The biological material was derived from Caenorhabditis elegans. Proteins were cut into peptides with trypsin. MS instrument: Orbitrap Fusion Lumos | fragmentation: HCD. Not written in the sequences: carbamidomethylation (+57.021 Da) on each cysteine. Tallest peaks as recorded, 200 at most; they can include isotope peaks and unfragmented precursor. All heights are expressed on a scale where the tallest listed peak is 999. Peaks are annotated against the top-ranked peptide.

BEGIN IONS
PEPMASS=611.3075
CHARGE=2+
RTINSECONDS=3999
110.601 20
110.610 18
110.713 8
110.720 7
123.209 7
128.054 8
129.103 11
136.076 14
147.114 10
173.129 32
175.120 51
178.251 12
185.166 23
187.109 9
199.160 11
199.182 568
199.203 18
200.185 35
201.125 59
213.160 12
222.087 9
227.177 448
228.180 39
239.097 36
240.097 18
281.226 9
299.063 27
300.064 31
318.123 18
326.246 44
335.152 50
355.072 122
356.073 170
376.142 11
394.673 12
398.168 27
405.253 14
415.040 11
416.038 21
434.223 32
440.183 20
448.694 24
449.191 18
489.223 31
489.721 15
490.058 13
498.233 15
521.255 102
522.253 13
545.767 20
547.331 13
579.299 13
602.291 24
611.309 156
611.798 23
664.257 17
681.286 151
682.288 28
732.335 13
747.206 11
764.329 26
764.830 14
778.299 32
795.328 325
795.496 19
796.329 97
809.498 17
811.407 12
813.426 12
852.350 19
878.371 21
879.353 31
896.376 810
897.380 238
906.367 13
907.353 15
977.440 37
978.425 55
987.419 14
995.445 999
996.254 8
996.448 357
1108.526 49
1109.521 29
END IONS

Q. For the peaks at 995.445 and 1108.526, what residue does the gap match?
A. The interval measures 113.081 and matches leucine or isoleucine (L/I), residue mass 113.084.

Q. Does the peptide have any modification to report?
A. Negative.

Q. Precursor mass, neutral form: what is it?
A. Take the m/z, subtract 1.00728, multiply what remains by 2, and you get 1220.600 Da.

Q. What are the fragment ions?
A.
  175.120 y1 +R
  335.152 y2 +C
  434.223 y3 +V
  521.255 y4 +S
  681.286 y5 +C
  795.328 y6 +N
  398.168 y6^2+
  896.376 y7 +T
  448.694 y7^2+
  995.445 y8 +V
  1108.526 y9 +I
  227.177 b2 +LI
  326.246 b3 +V
  318.123 y2-NH3
  664.257 y5-NH3
  778.299 y6-NH3
  878.371 y7-H2O
  879.353 y7-NH3
  440.183 y7-NH3^2+
  977.440 y8-H2O
  978.425 y8-NH3
  489.223 y8-H2O^2+
  545.767 y9-H2O^2+
  199.182 a2
  611.309 prec^2+
  173.129 VT-CO internal
  185.166 IV-CO internal
  187.109 SV internal
  201.125 VT internal
  213.160 IV internal
  200.185 a2 isotope
  228.180 b2 isotope
  489.721 y8-H2O^2+ isotope
  522.253 y4 isotope
  682.288 y5 isotope
  796.329 y6 isotope
  897.380 y7 isotope
  996.448 y8 isotope
  1109.521 y9 isotope

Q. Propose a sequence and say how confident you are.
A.
1) LIVTNCSVCR, probability 99%